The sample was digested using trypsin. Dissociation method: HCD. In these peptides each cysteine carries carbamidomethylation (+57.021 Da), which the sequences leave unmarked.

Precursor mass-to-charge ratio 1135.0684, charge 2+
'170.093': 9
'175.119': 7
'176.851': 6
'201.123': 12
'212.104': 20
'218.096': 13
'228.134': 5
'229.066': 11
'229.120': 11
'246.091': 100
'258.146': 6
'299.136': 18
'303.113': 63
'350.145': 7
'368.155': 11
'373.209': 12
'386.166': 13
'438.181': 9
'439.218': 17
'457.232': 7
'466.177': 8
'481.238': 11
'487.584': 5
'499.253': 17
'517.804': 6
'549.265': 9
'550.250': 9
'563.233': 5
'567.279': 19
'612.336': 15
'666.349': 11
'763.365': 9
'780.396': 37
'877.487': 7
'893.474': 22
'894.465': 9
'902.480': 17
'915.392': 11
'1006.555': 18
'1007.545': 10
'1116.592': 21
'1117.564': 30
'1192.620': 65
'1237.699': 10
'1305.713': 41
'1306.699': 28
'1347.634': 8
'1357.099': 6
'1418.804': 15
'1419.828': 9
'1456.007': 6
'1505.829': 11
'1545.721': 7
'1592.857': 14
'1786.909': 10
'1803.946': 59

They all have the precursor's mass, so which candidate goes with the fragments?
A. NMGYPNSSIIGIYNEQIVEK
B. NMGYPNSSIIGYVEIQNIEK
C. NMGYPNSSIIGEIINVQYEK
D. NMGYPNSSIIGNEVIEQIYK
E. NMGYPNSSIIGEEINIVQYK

Answer: C

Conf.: 0.99
Fragment matches: [(201.123, "int(SI)"), (212.104, "int(PN)"), (218.096, "a2"), (228.134, "int(IN)"), (229.066, "b2-NH3"), (246.091, "b2"), (258.146, "y2-H2O"), (299.136, "int(PNS)"), (303.113, "b3"), (386.166, "int(PNSS)"), (438.181, "a4"), (439.218, "y3"), (466.177, "b4"), (499.253, "int(PNSSI)"), (549.265, "y4-H2O"), (550.250, "y4-NH3"), (563.233, "b5"), (567.279, "y4"), (612.336, "int(PNSSII)"), (666.349, "y5"), (763.365, "y6-NH3"), (780.396, "y6"), (893.474, "y7"), (902.480, "y16(2+)"), (1006.555, "y8"), (1192.620, "y10"), (1305.713, "y11"), (1418.804, "y12"), (1505.829, "y13"), (1592.857, "y14"), (1786.909, "y16-NH3"), (1803.946, "y16")]